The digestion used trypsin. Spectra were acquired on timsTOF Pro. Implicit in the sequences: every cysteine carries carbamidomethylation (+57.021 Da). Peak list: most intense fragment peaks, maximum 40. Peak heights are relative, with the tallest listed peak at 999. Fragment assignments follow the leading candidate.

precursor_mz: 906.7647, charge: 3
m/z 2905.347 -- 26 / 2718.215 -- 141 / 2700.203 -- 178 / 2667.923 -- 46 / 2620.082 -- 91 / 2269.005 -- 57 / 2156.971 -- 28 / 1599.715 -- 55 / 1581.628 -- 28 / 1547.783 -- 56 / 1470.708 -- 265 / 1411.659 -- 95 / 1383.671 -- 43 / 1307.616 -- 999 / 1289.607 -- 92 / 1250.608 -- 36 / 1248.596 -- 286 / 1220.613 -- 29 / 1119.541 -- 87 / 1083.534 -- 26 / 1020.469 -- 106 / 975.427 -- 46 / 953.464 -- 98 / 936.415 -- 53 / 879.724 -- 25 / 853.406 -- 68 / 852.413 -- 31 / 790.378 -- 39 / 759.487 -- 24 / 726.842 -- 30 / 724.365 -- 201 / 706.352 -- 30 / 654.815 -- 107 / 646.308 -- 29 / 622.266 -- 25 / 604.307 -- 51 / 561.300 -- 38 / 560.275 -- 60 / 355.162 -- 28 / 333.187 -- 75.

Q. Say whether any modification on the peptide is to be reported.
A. Yes, modified as follows: deamidation on Q10.

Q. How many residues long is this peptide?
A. A total of 22 residues.

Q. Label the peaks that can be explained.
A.
333.187: y3
561.300: y5
724.365: y6
852.413: y7
953.464: y8
1307.616: y11
1470.708: y12
1599.715: y13
604.307: b5
790.378: b6
1020.469: b8
1119.541: b9
1248.596: b10
1411.659: b11
706.352: y6-H2O
1289.607: y11-H2O
726.842: y12-H2O^2
355.162: internal PQE

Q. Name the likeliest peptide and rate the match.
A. LYAQQWTEVQ[Deamidated]YPQETQYDLTGR - confident, 98%

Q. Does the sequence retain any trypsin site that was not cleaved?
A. None were missed.

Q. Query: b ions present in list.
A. b5, b6, b8, b9, b10 and b11.

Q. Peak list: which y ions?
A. y3, y5, y6, y7, y8, y11, y12 and y13.